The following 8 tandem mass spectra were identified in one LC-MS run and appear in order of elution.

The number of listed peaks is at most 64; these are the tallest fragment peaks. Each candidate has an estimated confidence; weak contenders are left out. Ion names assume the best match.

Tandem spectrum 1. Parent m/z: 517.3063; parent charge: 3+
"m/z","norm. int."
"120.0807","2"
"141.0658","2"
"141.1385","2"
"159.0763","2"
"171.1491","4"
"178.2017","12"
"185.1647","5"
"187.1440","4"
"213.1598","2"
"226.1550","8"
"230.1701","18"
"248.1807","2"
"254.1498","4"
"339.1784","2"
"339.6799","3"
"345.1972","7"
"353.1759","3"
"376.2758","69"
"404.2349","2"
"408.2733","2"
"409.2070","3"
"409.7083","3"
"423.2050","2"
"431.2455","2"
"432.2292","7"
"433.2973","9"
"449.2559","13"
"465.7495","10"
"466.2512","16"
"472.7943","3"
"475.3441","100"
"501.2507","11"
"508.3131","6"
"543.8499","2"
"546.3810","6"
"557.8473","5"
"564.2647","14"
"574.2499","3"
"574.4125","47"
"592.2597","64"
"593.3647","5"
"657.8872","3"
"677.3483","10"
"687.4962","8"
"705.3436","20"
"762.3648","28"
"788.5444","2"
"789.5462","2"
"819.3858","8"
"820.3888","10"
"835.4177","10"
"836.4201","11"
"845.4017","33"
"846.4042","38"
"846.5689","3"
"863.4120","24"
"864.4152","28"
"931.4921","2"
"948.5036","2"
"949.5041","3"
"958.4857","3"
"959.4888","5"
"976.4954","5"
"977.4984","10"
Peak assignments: 376.2758 [y1 +K(+229.16)], 475.3441 [y2 +V], 574.4125 [y3 +V], 687.4962 [y4 +L], 788.5444 [y5 +T], 345.1972 [b1 +(+229.16)-D], 432.2292 [b2 +S], 592.2597 [b3 +C(+57.02)], 705.3436 [b4 +I], 762.3648 [b5 +G], 863.4120 [b6 +T], 976.4954 [b7 +L], 574.2499 [b3-H2O], 845.4017 [b6-H2O], 958.4857 [b7-H2O], 404.2349 [a2], 564.2647 [a3], 677.3483 [a4], 835.4177 [a6], 948.5036 [a7], 141.0658 [internal GT-H2O], 159.0763 [internal GT], 185.1647 [internal LV-CO], 213.1598 [internal LV], 230.1701 [cleaved tag]
Rank 1: (+229.16)-DSC(+57.02)IGTLVVK(+229.16)
How sure: 0.99
Precursor mass error: +1.3 ppm
Measured neutral mass: 1548.897 Da

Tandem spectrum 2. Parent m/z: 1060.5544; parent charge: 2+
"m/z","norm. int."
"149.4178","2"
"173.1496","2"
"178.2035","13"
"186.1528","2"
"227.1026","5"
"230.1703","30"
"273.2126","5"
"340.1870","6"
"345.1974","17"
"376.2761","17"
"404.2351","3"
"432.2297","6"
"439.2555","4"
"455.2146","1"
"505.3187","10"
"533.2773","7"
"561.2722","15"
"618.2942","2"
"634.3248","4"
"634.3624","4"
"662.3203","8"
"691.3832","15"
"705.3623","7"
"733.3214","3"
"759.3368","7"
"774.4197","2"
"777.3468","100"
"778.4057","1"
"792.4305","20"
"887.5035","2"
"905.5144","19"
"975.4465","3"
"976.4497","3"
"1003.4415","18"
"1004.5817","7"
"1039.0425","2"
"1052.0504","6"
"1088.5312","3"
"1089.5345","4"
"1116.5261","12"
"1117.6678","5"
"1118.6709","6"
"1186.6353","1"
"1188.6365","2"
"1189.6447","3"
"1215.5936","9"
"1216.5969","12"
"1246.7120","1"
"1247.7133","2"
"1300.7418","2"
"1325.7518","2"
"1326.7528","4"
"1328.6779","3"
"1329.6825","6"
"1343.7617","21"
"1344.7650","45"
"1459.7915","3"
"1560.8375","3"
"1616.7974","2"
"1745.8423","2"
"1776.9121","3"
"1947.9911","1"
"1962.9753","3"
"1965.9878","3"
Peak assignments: 376.2761 [y1 +K(+229.16)], 505.3187 [y2 +E], 634.3624 [y3 +E], 691.3832 [y4 +G], 792.4305 [y5 +T], 905.5144 [y6 +I], 1004.5817 [y7 +V], 1117.6678 [y8 +L], 1246.7120 [y9 +E], 1343.7617 [y10 +P], 345.1974 [b1 +(+229.16)-D], 432.2297 [b2 +S], 561.2722 [b3 +E], 662.3203 [b4 +T], 777.3468 [b5 +D], 1003.4415 [b7 +PE], 1116.5261 [b8 +L], 1215.5936 [b9 +V], 1328.6779 [b10 +I], 774.4197 [y5-H2O], 887.5035 [y6-H2O], 1325.7518 [y10-H2O], 759.3368 [b5-H2O], 404.2351 [a2], 533.2773 [a3], 634.3248 [a4], 975.4465 [a7], 1088.5312 [a8], 1052.0504 [parent-NH3++], 227.1026 [internal PE], 340.1870 [internal PEL], 439.2555 [internal PELV], 455.2146 [internal DPEL], 230.1703 [cleaved tag], 976.4497 [a7 13C], 1089.5345 [a8 13C], 1118.6709 [y8 13C], 1216.5969 [b9 13C], 1247.7133 [y9 13C]
Rank 1: (+229.16)-DSETDPELVITGEEK(+229.16)
How sure: 0.99
Precursor mass error: +0.2 ppm
Measured neutral mass: 2119.094 Da

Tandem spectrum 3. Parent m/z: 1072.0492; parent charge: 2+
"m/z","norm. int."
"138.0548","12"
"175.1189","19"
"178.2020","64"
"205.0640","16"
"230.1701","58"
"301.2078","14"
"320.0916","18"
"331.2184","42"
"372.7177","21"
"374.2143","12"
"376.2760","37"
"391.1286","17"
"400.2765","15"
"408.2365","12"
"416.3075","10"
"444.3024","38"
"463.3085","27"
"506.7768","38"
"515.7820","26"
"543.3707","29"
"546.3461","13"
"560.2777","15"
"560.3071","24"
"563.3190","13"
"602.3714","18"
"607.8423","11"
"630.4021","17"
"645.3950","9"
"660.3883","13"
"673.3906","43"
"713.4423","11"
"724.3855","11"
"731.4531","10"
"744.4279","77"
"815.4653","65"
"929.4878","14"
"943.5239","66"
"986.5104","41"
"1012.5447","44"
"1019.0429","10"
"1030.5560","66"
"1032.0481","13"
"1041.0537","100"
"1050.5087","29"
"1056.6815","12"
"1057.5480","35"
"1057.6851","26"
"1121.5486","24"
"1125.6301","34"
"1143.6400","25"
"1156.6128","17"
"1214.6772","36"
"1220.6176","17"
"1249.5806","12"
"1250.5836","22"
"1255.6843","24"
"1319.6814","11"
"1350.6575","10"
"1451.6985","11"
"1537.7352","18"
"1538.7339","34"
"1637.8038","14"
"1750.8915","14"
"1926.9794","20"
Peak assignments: 175.1189 [y1 +R], 374.2143 [y3 +AQ], 560.2777 [y5 +GE], 331.2184 [b1 +(+229.16)-T], 444.3024 [b2 +L], 543.3707 [b3 +V], 630.4021 [b4 +S], 731.4531 [b5 +T], 1249.5806 [y12-CH4SO], 713.4423 [b5-H2O], 416.3075 [a2], 230.1701 [cleaved tag]
Rank 1: (+229.16)-TLVSTVGSM(+15.99)VFSEGEAQR
How sure: 0.90
Precursor mass error: +0.4 ppm
Measured neutral mass: 2142.084 Da

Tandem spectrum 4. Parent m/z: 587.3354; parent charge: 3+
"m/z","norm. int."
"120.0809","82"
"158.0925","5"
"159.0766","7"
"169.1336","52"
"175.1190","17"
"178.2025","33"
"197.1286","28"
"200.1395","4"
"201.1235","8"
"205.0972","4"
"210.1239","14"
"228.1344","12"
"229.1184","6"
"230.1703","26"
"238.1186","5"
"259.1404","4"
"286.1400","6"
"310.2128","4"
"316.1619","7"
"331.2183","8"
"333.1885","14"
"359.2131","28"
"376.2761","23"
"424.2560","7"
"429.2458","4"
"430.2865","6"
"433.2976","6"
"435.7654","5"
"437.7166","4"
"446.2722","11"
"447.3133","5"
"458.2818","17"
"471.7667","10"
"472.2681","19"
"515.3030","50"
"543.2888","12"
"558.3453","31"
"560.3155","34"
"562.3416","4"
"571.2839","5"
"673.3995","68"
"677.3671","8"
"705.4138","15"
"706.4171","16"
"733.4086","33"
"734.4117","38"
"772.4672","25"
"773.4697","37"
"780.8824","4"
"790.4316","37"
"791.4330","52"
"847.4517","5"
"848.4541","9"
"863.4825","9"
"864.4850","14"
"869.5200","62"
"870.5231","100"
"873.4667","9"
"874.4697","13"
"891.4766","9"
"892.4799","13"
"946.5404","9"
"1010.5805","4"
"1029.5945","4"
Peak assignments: 175.1190 [y1 +R], 333.1885 [y3 +GT], 446.2722 [y4 +L], 560.3155 [y5 +N], 673.3995 [y6 +I], 772.4672 [y7 +V], 869.5200 [y8 +P], 359.2131 [b1 +(+229.16)-E], 458.2818 [b2 +V], 515.3030 [b3 +G], 733.4086 [b5 +AF], 790.4316 [b6 +G], 891.4766 [b7 +T], 158.0925 [y1-NH3], 259.1404 [y2-NH3], 316.1619 [y3-NH3], 429.2458 [y4-NH3], 543.2888 [y5-NH3], 873.4667 [b7-H2O], 331.2183 [a1], 430.2865 [a2], 705.4138 [a5], 863.4825 [a7], 159.0766 [internal GT], 169.1336 [internal PV-CO], 197.1286 [internal PV], 200.1395 [internal IN-CO], 205.0972 [internal FG], 228.1344 [internal IN], 310.2128 [internal PVI], 424.2560 [internal PVIN], 120.0809 [imm(F)], 230.1703 [cleaved tag]
Rank 1: (+229.16)-EVGAFGTPVINLGTR
How sure: 0.99
Precursor mass error: +0.7 ppm
Measured neutral mass: 1758.984 Da

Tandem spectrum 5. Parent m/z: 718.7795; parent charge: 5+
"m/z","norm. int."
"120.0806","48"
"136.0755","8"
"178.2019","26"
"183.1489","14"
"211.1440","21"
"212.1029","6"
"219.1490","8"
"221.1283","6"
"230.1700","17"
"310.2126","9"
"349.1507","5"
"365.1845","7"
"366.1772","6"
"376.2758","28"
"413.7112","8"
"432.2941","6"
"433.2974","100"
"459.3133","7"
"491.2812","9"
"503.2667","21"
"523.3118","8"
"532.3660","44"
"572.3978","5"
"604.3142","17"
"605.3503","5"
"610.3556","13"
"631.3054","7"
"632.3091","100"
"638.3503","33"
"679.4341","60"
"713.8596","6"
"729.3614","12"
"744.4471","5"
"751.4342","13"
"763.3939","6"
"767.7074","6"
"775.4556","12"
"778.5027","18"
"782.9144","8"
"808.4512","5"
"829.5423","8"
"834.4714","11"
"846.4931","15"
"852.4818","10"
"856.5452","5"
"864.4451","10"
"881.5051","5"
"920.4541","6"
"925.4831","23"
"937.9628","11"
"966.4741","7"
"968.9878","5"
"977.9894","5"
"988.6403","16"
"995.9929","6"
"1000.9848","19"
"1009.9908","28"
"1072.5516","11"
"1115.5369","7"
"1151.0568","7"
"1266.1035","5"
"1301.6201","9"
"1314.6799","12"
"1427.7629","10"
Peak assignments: 376.2758 [y1 +K(+229.16)], 433.2974 [y2 +G], 532.3660 [y3 +V], 679.4341 [y4 +F], 778.5027 [y5 +V], 988.6403 [y7 +PL], 503.2667 [b3 +(+229.16)-GSE], 632.3091 [b4 +E], 729.3614 [b5 +P], 925.4831 [b7 +PV], 1072.5516 [b8 +F], 1314.6799 [b10 +LE], 1427.7629 [b11 +I], 782.9144 [b12++ +H], 864.4451 [b13++ +Y], 937.9628 [b14++ +M(+15.99)], 966.4741 [b15++ +G], 1009.9908 [b16++ +S], 1115.5369 [b18++ +PN], 1151.0568 [b19++ +A], 1266.1035 [b21++ +TE], 1301.6201 [b22++ +A], 1000.9848 [b16-H2O++], 604.3142 [a4], 183.1489 [internal PL-CO], 211.1440 [internal PL], 212.1029 [internal PN], 310.2126 [internal PLV], 120.0806 [imm(F)], 136.0755 [imm(Y)], 230.1700 [cleaved tag]
Rank 1: (+229.16)-GSEEPPVFLEIHYM(+15.99)GSPNATEAPLVFVGK(+229.16)
How sure: 0.99
Precursor mass error: +0.9 ppm
Measured neutral mass: 3588.861 Da

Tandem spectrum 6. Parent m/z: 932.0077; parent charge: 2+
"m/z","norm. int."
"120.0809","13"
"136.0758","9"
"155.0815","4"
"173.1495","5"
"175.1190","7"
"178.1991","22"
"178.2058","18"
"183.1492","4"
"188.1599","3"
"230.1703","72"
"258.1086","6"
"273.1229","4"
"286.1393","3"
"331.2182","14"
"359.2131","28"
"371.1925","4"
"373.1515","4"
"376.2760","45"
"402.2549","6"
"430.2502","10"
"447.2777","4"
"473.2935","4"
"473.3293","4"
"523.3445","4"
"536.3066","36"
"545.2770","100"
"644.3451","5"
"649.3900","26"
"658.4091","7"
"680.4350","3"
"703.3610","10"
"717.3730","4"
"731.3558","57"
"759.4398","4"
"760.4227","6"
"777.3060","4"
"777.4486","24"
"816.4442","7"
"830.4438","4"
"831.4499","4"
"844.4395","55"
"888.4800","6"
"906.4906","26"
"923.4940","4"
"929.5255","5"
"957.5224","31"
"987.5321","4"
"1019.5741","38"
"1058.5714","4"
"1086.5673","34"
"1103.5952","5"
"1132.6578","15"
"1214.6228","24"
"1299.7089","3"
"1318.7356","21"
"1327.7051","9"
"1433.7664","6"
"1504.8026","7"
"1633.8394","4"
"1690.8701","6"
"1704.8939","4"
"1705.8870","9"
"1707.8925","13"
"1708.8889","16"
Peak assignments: 376.2760 [y1 +K(+229.16)], 536.3066 [y2 +C(+57.02)], 649.3900 [y3 +L], 777.4486 [y4 +Q], 906.4906 [y5 +E], 1019.5741 [y6 +L], 1132.6578 [y7 +I], 1318.7356 [y8 +W], 1433.7664 [y9 +D], 1504.8026 [y10 +A], 359.2131 [b1 +(+229.16)-E], 430.2502 [b2 +A], 545.2770 [b3 +D], 731.3558 [b4 +W], 844.4395 [b5 +I], 957.5224 [b6 +L], 1086.5673 [b7 +E], 1214.6228 [b8 +Q], 1327.7051 [b9 +L], 759.4398 [y4-H2O], 760.4227 [y4-NH3], 888.4800 [y5-H2O], 331.2182 [a1], 402.2549 [a2], 703.3610 [a4], 816.4442 [a5], 929.5255 [a6], 1058.5714 [a7], 1299.7089 [a9], 923.4940 [parent-NH3++], 258.1086 [internal EQ], 371.1925 [internal LEQ], 373.1515 [internal ADW], 230.1703 [cleaved tag]
Rank 1: (+229.16)-EADWILEQLC(+57.02)K(+229.16)
How sure: 0.99
Precursor mass error: -0.3 ppm
Measured neutral mass: 1862.001 Da

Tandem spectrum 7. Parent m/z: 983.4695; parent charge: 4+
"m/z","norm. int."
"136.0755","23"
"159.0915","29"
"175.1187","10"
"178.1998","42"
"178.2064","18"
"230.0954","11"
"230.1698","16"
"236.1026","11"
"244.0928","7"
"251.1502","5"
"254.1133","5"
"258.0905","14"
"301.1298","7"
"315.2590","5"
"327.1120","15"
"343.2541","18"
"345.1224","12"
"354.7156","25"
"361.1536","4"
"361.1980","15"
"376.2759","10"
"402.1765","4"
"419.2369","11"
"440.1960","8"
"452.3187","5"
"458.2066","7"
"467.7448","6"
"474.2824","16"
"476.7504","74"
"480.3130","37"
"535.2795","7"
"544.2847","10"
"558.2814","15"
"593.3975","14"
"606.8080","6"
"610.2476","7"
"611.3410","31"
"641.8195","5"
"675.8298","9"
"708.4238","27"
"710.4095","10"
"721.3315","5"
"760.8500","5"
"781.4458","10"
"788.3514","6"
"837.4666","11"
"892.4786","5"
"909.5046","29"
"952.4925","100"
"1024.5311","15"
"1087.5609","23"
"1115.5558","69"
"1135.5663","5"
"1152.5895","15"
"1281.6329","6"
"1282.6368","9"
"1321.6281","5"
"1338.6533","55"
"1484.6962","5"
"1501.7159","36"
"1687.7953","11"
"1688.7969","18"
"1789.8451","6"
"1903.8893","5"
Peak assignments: 175.1187 [y1 +R], 361.1980 [y2 +W], 474.2824 [y3 +L], 611.3410 [y4 +H], 710.4095 [y5 +V], 781.4458 [y6 +A], 909.5046 [y7 +Q], 1024.5311 [y8 +D], 1152.5895 [y9 +Q], 1281.6329 [y10 +E], 1338.6533 [y11 +G], 1501.7159 [y12 +Y], 1687.7953 [y13 +W], 343.2541 [b1 +(+229.16)-L], 480.3130 [b2 +H], 593.3975 [b3 +L], 708.4238 [b4 +D], 354.7156 [b4++], 837.4666 [b5 +E], 419.2369 [b5++], 952.4925 [b6 +D], 476.7504 [b6++], 1115.5558 [b7 +Y], 558.2814 [b7++], 606.8080 [b8++ +P], 892.4786 [y7-NH3], 1135.5663 [y9-NH3], 1321.6281 [y11-NH3], 1484.6962 [y12-NH3], 467.7448 [b6-H2O++], 721.3315 [b10-H2O++], 315.2590 [a1], 452.3187 [a2], 1087.5609 [a7], 230.0954 [internal PC(+57.02)-CO], 244.0928 [internal QD], 251.1502 [internal HL], 258.0905 [internal PC(+57.02)], 301.1298 [internal NW], 327.1120 [internal PC(+57.02)S-H2O], 345.1224 [internal PC(+57.02)S], 361.1536 [internal C(+57.02)SL], 402.1765 [internal WNT], 458.2066 [internal PC(+57.02)SL], 136.0755 [imm(Y)], 159.0915 [imm(W)], 230.1698 [cleaved tag], 1282.6368 [y10 13C], 1688.7969 [y13 13C]
Rank 1: (+229.16)-LHLDEDYPC(+57.02)SLVGNWNTWYGEQDQAVHLWR
How sure: 0.99
Precursor mass error: +1.7 ppm
Measured neutral mass: 3929.849 Da

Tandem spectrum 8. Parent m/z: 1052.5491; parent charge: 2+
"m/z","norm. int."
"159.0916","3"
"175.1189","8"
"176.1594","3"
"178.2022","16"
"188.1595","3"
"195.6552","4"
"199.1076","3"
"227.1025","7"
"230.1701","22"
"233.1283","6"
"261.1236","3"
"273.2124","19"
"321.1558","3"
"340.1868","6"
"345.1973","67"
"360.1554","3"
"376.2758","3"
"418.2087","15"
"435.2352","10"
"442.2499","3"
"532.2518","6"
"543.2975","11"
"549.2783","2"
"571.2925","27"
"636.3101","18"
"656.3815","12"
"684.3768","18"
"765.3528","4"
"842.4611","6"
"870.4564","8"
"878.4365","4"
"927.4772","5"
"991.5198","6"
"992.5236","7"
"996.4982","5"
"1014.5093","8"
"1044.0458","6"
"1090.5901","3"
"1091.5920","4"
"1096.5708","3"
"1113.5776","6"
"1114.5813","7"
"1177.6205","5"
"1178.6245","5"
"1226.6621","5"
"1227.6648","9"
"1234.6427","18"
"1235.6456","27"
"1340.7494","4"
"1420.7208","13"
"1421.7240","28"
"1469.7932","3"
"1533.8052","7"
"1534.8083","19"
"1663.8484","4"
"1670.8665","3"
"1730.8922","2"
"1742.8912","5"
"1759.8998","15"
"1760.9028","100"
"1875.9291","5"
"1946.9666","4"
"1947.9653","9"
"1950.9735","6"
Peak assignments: 175.1189 [y1 +R], 435.2352 [y3 +PY], 549.2783 [y4 +N], 636.3101 [y5 +S], 765.3528 [y6 +E], 878.4365 [y7 +L], 991.5198 [y8 +L], 1090.5901 [y9 +V], 1177.6205 [y10 +S], 1234.6427 [y11 +G], 1420.7208 [y12 +W], 1533.8052 [y13 +L], 1759.8998 [y15 +PE], 345.1973 [b1 +(+229.16)-D], 442.2499 [b2 +P], 571.2925 [b3 +E], 684.3768 [b4 +L], 870.4564 [b5 +W], 927.4772 [b6 +G], 1014.5093 [b7 +S], 1113.5776 [b8 +V], 1226.6621 [b9 +L], 321.1558 [y2-NH3], 418.2087 [y3-NH3], 532.2518 [y4-NH3], 996.4982 [b7-H2O], 543.2975 [a3], 656.3815 [a4], 842.4611 [a5], 1044.0458 [parent-NH3++], 199.1076 [internal PE-CO], 227.1025 [internal PE], 233.1283 [internal PY-CO], 261.1236 [internal PY], 340.1868 [internal PEL], 159.0916 [imm(W)], 230.1701 [cleaved tag], 992.5236 [y8 13C], 1091.5920 [y9 13C], 1114.5813 [b8 13C], 1178.6245 [y10 13C], 1235.6456 [y11 13C]
Rank 1: (+229.16)-DPELWGSVLLESNPYR
How sure: 0.99
Precursor mass error: -0.1 ppm
Measured neutral mass: 2103.084 Da

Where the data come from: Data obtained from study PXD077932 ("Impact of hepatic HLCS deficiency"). Taxon: Mus musculus. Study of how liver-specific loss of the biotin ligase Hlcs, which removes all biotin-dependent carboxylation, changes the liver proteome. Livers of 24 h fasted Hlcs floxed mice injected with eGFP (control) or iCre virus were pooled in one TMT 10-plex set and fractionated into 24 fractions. Experimental condition: run type: fraction series; material: liver; genotype: Hlcs floxed; time: 24 h fasted; tmt mix: eGFP-injected control and iCre-injected Hlcs liver knockout; fraction: 6. Enzyme used for proteolysis: trypsin. Spectra from Orbitrap Fusion Lumos, fragmentation method HCD.